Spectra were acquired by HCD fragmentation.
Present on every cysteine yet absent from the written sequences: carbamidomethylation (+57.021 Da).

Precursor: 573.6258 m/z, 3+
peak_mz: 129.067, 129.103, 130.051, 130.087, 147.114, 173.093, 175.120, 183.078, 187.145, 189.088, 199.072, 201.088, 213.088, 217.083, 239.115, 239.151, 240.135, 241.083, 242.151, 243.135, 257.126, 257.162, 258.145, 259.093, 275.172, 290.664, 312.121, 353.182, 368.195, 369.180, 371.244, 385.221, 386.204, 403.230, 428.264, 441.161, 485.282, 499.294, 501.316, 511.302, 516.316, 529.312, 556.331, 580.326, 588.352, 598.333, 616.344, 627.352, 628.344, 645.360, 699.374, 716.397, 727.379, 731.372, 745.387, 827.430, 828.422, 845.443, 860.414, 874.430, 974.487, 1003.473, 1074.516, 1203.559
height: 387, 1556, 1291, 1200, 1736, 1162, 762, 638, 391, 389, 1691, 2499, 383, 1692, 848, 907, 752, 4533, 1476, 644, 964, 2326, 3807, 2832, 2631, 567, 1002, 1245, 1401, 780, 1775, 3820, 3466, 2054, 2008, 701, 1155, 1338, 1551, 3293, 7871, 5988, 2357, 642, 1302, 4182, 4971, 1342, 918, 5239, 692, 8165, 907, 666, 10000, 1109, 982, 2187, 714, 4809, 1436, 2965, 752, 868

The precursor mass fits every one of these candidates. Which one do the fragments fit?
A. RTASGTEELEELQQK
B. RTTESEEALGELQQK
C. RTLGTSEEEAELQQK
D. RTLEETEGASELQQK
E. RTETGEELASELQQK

RTLGTSEEEAELQQK, option C.

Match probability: 99%
Annotated peaks:
- y1, 147.114
- y2, 275.172
- y3, 403.230
- y4, 516.316
- y5, 645.360
- y6, 716.397
- y7, 845.443
- y8, 974.487
- b3, 371.244
- b4, 428.264
- b5, 529.312
- b6, 616.344
- b7, 745.387
- b8, 874.430
- b9, 1003.473
- b10, 1074.516
- b11, 1203.559
- y1-H2O, 129.103
- y1-NH3, 130.087
- y2-H2O, 257.162
- y2-NH3, 258.145
- y3-H2O, 385.221
- y3-NH3, 386.204
- y4-NH3, 499.294
- y5-H2O, 627.352
- y6-NH3, 699.374
- y7-H2O, 827.430
- y7-NH3, 828.422
- b5-H2O, 511.302
- b6-H2O, 598.333
- b7-H2O, 727.379
- a5, 501.316
- a6, 588.352
- int EA-CO, 173.093
- int EA-H2O, 183.078
- int TS, 189.088
- int SE-H2O, 199.072
- int EA, 201.088
- int SE, 217.083
- int EE-H2O, 241.083
- int LQ, 242.151
- int EL, 243.135
- int QQ, 257.126
- int EE, 259.093